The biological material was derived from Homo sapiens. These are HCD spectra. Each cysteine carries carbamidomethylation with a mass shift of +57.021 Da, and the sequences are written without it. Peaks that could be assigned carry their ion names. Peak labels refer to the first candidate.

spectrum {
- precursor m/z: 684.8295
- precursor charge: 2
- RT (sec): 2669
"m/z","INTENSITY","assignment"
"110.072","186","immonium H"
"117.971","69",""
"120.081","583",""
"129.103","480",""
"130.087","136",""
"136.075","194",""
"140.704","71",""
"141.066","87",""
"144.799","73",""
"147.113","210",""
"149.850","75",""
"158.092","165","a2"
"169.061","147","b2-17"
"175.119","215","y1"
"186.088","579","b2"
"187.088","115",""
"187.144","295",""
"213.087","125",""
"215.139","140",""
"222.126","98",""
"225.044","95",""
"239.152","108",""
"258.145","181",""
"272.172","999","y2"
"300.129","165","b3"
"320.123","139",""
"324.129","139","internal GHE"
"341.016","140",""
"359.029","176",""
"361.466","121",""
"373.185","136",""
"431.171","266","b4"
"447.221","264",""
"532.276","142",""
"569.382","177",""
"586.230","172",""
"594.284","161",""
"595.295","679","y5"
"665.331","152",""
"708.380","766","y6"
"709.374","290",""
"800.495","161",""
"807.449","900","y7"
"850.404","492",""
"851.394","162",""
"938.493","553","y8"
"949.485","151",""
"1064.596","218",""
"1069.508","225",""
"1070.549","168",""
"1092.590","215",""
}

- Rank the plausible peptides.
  {"NANMMVLGHEPR": "secure, 99%"}

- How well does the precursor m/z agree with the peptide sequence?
  The theoretical value, m/z 684.8292, yields a relative error of +0.5 ppm.